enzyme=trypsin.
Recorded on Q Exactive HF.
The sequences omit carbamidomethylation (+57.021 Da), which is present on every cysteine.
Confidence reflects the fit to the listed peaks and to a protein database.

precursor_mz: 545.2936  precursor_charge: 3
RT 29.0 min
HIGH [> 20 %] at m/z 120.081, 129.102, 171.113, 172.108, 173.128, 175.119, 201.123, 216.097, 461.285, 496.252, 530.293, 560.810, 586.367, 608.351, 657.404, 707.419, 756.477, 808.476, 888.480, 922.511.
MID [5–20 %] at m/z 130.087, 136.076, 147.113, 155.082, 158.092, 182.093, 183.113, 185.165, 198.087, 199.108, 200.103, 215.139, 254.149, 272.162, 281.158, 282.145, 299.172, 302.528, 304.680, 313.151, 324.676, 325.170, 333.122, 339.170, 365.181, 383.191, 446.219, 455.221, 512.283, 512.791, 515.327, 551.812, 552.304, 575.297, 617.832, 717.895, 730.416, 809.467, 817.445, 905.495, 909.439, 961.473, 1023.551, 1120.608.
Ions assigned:
175.12	y1
461.29	y4
608.35	y5
304.68	y5++
707.42	y6
808.48	y7
922.51	y8
1023.55	y9
512.28	y9++
1120.61	y10
560.81	y10++
617.83	y11++
717.90	y13++
200.10	b2
299.17	b3
158.09	y1-NH3
182.09	b2-H2O
281.16	b3-H2O
282.15	b3-NH3
383.19	b4-NH3
496.25	b5-H2O
909.44	b9-H2O
172.11	a2
171.11	AV internal
173.13	VT-CO internal
183.11	VT-H2O internal
198.09	TN-H2O internal
199.11	PT internal
201.12	VT internal
216.10	TN internal
254.15	AVT-H2O internal
272.16	AVT internal
313.15	TNP internal
120.08	F immonium
Suggested sequence: QAVTNPTNTVFGTKR - 99%
Modified residues: none
Precursor mass error: +0.4 ppm
Intensity explained: 64%
Observed mass: 1632.859 Da
Residues the ladder does not order: Q1-A2, G12-K14